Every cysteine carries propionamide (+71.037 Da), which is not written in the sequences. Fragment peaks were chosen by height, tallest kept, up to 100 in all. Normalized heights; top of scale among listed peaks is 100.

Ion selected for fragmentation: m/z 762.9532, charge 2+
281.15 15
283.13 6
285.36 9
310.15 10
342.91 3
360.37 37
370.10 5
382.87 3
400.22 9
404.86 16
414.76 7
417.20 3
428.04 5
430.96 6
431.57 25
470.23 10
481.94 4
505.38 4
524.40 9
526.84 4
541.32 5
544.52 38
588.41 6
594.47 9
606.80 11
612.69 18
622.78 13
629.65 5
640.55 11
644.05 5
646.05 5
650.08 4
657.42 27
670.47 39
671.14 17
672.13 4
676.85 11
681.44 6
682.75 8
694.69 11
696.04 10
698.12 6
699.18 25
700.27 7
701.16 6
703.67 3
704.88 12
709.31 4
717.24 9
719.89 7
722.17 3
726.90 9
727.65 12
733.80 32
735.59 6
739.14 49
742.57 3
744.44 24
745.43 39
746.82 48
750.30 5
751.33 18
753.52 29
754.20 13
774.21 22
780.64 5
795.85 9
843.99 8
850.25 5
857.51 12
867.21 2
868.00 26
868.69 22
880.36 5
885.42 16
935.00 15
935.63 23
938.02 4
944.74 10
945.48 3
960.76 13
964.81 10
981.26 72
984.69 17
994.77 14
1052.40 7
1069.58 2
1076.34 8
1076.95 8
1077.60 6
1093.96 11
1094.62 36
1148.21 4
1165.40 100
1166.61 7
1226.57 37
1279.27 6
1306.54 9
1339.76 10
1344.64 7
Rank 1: ANIEIVDLIIANVK, 0.99
Modified residues: none
Cleavages seen: 10 of 13
Organism: Eubacterium maltosivorans
Measured neutral mass: 1523.892 Da
Ion assignments:
281.15 b3-H2O
360.37 y3
400.22 a4
428.04 b4
524.40 b5-NH3
541.32 b5
544.52 y5
657.42 y6
670.47 y12++
727.65 y13++
754.20 prec-H2O++
885.42 y8
984.69 y9
1077.60 b10-NH3
1094.62 b10
1226.57 y11
1339.76 y12

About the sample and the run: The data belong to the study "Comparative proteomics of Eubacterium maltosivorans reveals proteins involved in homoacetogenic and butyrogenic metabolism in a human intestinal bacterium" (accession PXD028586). The analysed material came from Eubacterium maltosivorans. The sample: material: cells; time: late exponential phase. Protease: trypsin. The spectra come from LTQ Orbitrap, and fragmentation was by CID. Fragment tolerance: 0.5 m/z.